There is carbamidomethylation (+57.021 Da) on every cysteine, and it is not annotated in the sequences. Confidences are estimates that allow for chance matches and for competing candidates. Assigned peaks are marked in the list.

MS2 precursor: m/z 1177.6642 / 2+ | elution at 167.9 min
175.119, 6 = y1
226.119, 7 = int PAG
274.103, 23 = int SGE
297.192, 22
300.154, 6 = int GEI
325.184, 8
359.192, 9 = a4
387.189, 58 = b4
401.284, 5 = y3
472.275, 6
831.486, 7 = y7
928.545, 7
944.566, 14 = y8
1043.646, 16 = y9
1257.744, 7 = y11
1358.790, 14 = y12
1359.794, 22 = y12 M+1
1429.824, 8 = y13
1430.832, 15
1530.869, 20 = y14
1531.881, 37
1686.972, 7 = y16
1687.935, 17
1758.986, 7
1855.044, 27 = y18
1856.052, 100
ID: LSGEIPAGVTATDVVLTITDLLR
How sure: 0.99
Molecular formula: C104H180N26O35 | Precursor error: +1.4 ppm | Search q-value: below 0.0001 | Precursor neutral mass: 2353.314 Da

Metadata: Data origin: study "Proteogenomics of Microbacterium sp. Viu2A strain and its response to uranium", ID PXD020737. Derived from Microbacterium sp. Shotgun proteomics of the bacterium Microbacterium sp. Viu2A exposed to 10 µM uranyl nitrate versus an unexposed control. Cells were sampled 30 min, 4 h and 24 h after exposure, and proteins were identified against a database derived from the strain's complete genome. Sample details: strain: Viu2A. The proteins underwent trypsin digestion. The data come from Q Exactive HF.